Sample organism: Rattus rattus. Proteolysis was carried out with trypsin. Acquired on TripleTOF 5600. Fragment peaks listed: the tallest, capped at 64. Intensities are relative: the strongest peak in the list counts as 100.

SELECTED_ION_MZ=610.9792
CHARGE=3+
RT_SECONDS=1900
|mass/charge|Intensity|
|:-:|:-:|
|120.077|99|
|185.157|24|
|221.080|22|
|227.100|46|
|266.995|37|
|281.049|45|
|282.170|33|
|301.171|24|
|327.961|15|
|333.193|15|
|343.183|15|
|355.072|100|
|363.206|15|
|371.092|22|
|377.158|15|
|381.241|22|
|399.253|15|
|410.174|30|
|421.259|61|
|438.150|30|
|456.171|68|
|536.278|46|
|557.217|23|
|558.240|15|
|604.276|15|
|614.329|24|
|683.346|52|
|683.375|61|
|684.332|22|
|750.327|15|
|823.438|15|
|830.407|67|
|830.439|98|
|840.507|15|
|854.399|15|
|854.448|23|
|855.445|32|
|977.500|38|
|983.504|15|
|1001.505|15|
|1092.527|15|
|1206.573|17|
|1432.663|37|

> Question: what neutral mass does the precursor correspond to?
It comes to 1829.916 Da, via (m/z − 1.00728) × 3.

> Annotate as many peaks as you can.
- 399.253: b4
- 410.174: internal DFF
- 421.259: y3
- 536.278: y4
- 683.346: y5
- 830.407: y6
- 854.448: b8
- 977.500: y7
- 983.504: b9-H2O
- 1001.505: b9
- 1092.527: y8
- 1206.573: y9
- 1432.663: y11

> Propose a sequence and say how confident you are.
VISVPENDFFFDFVR
Confidence: firm

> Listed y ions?
y3, y4, y5, y6, y7, y8, y9 and y11.

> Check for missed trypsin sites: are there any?
No missed cleavages.

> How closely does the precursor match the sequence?
theoretical_mz=610.9736; error=+9.2 ppm.